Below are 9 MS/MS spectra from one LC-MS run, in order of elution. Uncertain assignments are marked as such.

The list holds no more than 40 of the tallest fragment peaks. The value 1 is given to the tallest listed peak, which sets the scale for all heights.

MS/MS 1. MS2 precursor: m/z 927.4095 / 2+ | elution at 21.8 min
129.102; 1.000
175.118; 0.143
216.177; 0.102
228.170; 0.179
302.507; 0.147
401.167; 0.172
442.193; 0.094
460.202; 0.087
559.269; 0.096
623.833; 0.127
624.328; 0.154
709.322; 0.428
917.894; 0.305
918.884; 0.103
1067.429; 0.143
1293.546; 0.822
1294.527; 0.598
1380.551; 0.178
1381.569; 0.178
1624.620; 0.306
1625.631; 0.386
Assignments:
- y1, 175.118
- y6, 709.322
- y9, 1067.429
- y11, 1293.546
- y12, 1380.551
- y14, 1624.620
- b2, 228.170
- b5, 559.269
- precursor-NH3++, 917.894
- KDES internal, 460.202
- y14 13C, 1625.631
Suggested sequence: VKDESPENEDSGNFER via the M+2 peak (0.90)
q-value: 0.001
Residues the ladder does not order: V1-K2, D3-E4, P6-E7, N8-D10, S11-E15

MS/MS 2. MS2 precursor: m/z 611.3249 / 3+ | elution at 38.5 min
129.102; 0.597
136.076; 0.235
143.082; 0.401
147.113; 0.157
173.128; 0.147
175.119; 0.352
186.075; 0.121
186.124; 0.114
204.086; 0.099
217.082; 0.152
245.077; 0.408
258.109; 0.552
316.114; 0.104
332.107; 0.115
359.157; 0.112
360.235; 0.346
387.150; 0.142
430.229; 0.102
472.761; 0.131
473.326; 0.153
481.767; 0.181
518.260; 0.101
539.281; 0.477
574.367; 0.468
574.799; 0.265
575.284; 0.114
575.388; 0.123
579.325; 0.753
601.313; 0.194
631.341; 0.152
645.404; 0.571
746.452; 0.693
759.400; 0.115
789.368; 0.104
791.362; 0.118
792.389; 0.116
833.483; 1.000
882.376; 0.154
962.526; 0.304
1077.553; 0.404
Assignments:
- y1, 147.113
- y5, 518.260
- y6, 631.341
- y7, 759.400
- b2, 186.124
- b8, 789.368
- y1-H2O, 129.102
Suggested sequence: GKETTSNALAVQLDAQGK via the M+1 peak (0.85) or another sequence or form (0.15)
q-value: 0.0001
Residues the ladder does not order: G1-K2, E3-A8, L9-V11, D14-G17

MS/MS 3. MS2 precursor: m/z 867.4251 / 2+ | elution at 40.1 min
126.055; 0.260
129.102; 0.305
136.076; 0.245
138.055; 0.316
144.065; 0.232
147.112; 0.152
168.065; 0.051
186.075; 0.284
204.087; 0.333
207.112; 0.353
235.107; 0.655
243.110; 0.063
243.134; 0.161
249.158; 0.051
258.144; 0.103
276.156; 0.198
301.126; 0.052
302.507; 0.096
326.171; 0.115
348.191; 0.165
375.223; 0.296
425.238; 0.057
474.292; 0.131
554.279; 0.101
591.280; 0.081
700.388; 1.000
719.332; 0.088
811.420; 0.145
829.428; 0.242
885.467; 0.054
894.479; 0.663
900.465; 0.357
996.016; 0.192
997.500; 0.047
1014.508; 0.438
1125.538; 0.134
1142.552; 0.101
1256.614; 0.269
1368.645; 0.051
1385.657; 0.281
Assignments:
- y1, 147.112
- y2, 276.156
- y3, 375.223
- y4, 474.292
- y6, 700.388
- y7, 829.428
- y8, 900.465
- y9, 1014.508
- y11, 1256.614
- y12, 1385.657
- b2, 235.107
- b3, 348.191
- b5, 591.280
- b6, 719.332
- y1-H2O, 129.102
- y2-H2O, 258.144
- y7-H2O, 811.420
- y10-NH3, 1125.538
- a2, 207.112
- NQ internal, 243.110
- IE internal, 243.134
- PEV internal, 326.171
- PEVV internal, 425.238
- PEVVE internal, 554.279
- immonium Y, 136.076
Suggested sequence: AYIENQNAEPEVVEK via the M+1 peak (0.99)
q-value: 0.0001
Residues the ladder does not order: A1-Y2, P10-E11

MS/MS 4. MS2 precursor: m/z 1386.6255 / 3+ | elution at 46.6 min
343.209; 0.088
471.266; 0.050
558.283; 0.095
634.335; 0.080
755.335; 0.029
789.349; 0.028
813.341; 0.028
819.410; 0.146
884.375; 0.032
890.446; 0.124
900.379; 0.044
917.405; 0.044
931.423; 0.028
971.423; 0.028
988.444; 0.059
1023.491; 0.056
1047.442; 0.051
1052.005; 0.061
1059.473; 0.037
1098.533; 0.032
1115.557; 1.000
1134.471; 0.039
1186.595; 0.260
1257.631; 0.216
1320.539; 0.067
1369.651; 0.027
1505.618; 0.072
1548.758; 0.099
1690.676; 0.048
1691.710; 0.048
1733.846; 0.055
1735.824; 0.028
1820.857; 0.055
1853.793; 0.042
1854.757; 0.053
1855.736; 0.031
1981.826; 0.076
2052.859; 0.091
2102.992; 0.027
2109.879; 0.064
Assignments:
- y3, 343.209
- y4, 471.266
- y5, 634.335
- y7, 819.410
- y8, 890.446
- y10, 1115.557
- y10++, 558.283
- y11, 1186.595
- y12, 1257.631
- y14, 1548.758
- y16, 1733.846
- y17, 1820.857
- y19++, 1023.491
- y20, 2102.992
- y20++, 1052.005
- b7, 755.335
- b8, 884.375
- b9, 1047.442
- b10, 1134.471
- b12, 1320.539
- b14, 1505.618
- b18, 1981.826
- b19, 2052.859
- b20, 2109.879
- y10-NH3, 1098.533
Suggested sequence: AYKYGGDEYSGEGQGQYQAGPQSGQYQAAPQAGQYQAPR via the M+3 peak (0.99)
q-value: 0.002
Residues the ladder does not order: A1-D7, G11-E12, G13-Q14, G15-Q18, P21-Q22, G24-Q25, Y26-Q27, P30-Q31, G33-Q34, A37-R39

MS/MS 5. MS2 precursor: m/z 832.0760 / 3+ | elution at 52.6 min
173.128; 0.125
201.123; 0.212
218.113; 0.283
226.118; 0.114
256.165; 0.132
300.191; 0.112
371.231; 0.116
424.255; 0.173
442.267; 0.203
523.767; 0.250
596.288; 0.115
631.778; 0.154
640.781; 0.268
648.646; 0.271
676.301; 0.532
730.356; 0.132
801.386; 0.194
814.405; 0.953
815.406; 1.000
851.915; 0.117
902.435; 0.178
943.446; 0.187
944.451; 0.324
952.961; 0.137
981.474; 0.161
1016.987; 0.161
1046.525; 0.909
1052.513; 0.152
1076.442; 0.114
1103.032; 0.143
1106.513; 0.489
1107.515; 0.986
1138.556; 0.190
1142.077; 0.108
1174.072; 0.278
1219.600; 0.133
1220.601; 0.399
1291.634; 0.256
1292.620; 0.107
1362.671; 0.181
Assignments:
- y2, 218.113
- b13++, 730.356
- b15++, 801.386
- b16++, 851.915
- b17++, 902.435
- b18++, 952.961
- b19++, 981.474
- b20++, 1016.987
- b21++, 1052.513
- b22++, 1103.032
- b23++, 1138.556
- b24++, 1174.072
- b18-NH3++, 944.451
Suggested sequence: DRM(ox)REELAQATAAAATTTGAATAAQ via the M+1 peak (0.90)
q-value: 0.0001
Residues the ladder does not order: D1-A13

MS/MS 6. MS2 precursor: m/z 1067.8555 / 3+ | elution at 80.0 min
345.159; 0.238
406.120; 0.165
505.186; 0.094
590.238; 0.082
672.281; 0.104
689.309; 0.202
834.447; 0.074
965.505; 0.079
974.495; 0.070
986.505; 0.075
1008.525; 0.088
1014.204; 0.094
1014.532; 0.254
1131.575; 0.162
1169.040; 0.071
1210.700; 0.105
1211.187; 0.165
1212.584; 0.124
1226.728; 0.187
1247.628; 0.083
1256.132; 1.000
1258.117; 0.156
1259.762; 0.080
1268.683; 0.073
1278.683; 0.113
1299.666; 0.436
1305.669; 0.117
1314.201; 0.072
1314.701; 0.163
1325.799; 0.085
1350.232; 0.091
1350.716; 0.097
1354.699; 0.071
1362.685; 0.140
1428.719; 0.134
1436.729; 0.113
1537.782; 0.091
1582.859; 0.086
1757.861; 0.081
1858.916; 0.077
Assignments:
- y8, 834.447
- y11, 1131.575
- y13, 1299.666
- y14, 1436.729
- y15, 1537.782
- y17, 1757.861
- y18, 1858.916
- y19++, 986.505
- y24++, 1256.132
- y25++, 1305.669
- y26++, 1362.685
- b3, 345.159
- b5, 590.238
- b6, 689.309
- y24-NH3++, 1247.628
- b6-NH3, 672.281
- C(cam)MN internal, 406.120
- C(cam)MNV internal, 505.186
Suggested sequence: ALC(cam)MNVPDDVILTGYTHPAPAEAGPITYGR via the M+2 peak (0.90)
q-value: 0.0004
Residues the ladder does not order: A1-C3, P7-I11, G14-Y15, P18-A19, P20-E22, A23-R30

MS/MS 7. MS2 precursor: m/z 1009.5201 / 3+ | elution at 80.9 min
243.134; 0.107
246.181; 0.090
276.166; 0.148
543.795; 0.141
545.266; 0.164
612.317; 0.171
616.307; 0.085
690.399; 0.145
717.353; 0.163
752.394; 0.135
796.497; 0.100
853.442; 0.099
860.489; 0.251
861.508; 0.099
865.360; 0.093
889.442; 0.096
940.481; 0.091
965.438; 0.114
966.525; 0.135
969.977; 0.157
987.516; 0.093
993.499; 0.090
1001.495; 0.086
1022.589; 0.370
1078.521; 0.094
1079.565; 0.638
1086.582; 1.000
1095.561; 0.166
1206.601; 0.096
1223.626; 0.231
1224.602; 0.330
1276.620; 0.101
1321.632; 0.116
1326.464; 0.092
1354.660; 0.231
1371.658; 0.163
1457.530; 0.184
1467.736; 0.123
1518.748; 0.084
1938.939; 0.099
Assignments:
- y2, 246.181
- y7, 860.489
- y9, 1086.582
- y9++, 543.795
- b7, 752.394
- b8, 853.442
- b9, 966.525
- b10, 1095.561
- b11, 1223.626
- b11++, 612.317
- b12, 1354.660
- b13, 1467.736
- b17, 1938.939
- b17++, 969.977
- y9-CH4SO, 1022.589
- b11-NH3, 1206.601
- precursor-CH4SO+++, 987.516
- LE internal, 243.134
Suggested sequence: TTGLEHLTLEQMLEDNLPEPM(ox)LKEVK via the M+2 peak (0.90)
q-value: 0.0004
Residues the ladder does not order: T1-L7, E14-L17, P18-E19, P20-E24, V25-K26

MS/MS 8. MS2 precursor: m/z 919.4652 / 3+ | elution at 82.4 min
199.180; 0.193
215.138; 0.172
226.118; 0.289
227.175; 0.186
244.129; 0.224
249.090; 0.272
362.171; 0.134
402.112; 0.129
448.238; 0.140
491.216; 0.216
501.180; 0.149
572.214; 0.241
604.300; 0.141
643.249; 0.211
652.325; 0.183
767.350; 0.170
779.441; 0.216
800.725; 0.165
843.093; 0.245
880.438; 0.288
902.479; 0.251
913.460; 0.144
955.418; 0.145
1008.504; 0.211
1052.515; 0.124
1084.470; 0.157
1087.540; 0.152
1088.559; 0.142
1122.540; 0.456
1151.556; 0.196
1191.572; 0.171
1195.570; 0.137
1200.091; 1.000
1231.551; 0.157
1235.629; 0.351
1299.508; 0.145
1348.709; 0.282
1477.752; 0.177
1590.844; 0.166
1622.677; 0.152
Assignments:
- y17++, 1008.504
- y19++, 1087.540
- y21++, 1151.556
- y22++, 1200.091
- y23+++, 843.093
- y22-NH3++, 1191.572
- precursor-NH3+++, 913.460
- PGA internal, 226.118
Suggested sequence: IDKPGAASEDELRNFFNLFGQTTGK via the M+1 peak (0.60) or another sequence or form (0.40)

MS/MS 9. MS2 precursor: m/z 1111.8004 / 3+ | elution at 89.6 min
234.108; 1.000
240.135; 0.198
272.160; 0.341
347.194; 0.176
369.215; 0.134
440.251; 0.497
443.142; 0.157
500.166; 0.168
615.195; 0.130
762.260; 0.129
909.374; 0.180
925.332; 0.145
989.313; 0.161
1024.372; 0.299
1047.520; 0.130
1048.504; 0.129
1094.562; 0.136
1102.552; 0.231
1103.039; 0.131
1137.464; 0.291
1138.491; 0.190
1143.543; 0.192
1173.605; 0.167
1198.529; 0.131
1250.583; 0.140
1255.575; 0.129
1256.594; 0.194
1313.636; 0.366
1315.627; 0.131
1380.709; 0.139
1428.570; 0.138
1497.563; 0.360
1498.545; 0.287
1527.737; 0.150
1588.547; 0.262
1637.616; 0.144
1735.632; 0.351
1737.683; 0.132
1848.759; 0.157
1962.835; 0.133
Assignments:
- y2, 234.108
- y3, 347.194
- y10, 1198.529
- b3, 272.160
- b4, 369.215
- b5, 440.251
- b15, 1588.547
- b16, 1735.632
- b17, 1848.759
- APA internal, 240.135
- PDDD internal, 443.142
Suggested sequence: SIAPAPSNDDDDDDC(cam)FIIDGPDDDFYVITN via the M+2 peak (0.90)
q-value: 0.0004
Residues the ladder does not order: S1-A3, P6-C15, I18-G20, P21-V27, T29-N30

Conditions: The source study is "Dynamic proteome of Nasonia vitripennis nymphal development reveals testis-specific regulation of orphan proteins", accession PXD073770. Material from Nasonia vitripennis was analysed. Digested with trypsin. Measured on Q Exactive HF.